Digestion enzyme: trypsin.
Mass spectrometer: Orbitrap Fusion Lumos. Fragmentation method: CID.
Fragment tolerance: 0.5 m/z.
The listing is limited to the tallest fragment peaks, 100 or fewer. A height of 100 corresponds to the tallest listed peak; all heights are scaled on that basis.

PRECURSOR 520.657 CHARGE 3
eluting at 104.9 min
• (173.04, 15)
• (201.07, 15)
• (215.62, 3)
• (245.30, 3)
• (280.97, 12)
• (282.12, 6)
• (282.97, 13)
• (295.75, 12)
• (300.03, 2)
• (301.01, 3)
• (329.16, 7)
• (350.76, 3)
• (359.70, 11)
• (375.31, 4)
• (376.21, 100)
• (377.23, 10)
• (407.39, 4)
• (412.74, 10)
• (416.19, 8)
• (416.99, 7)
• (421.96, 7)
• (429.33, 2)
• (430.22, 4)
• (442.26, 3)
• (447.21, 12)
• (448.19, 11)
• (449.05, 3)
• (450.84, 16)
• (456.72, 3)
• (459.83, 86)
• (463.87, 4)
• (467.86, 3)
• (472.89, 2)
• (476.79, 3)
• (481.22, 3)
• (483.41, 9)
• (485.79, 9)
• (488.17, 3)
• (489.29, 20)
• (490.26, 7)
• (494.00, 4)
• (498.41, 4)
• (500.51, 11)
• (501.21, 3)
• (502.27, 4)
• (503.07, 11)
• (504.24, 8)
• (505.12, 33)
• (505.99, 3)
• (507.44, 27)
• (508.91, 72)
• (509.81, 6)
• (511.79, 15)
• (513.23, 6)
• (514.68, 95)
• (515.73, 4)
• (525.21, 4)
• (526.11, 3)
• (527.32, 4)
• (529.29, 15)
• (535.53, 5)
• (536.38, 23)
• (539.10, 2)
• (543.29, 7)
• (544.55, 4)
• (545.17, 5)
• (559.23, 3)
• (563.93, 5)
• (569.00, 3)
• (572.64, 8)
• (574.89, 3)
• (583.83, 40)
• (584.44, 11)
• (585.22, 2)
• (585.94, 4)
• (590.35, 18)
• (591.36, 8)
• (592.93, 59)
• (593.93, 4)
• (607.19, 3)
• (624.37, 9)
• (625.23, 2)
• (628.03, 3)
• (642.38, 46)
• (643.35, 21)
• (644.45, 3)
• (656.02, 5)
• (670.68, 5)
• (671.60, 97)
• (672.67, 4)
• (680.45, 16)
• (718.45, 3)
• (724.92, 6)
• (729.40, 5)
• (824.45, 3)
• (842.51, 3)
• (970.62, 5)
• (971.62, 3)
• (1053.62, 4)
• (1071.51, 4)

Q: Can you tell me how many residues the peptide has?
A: It has 12 residues.

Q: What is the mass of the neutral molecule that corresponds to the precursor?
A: Neutral mass: 1558.949 Da; formula: (m/z − 1.00728) × 3.

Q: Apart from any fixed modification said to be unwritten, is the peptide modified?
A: Yes, list a TMT 6/10/11-plex tag on K12.

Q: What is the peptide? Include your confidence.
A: TVSQIISLQTLK(tmt)
Reliability: 0.99
Other contenders: none close

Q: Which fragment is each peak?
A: 376.21 [y(1)], 671.60 [y(10)-H2O++], 514.68 [parent-H2O+++], 459.83 [y(6)++], 592.93 [b(11)++], 642.38 [b(6)], 583.83 [b(11)-H2O++], 507.44 [y(7)-H2O++], 536.38 [b(10)++], 643.35 [b(6) iso1], 489.29 [y(2)], 590.35 [y(3)], 680.45 [y(10)++], 450.84 [y(6)-H2O++], 201.07 [b(2)], 529.29 [b(5)], 173.04 [a(2)], 295.75 [y(3)++], 359.70 [y(4)++], 412.74 [b(8)-H2O++], 377.23 [y(1) iso1], 485.79 [b(9)++], 624.37 [b(6)-H2O], 591.36 [y(3) iso1], 416.19 [b(4)], 490.26 [y(2) iso1], 729.40 [b(7)], 1071.51 [b(10)], 824.45 [b(8)-H2O], 842.51 [b(8)], 718.45 [y(4)], 625.23 [b(6)-H2O iso1]

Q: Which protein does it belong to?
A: Ribosomal L1 domain-containing protein 1 (RSL1D1, O76021), residues 125 to 136.

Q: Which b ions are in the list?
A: b2, b4, b5, b6, b7, b8, b9, b10 and b11.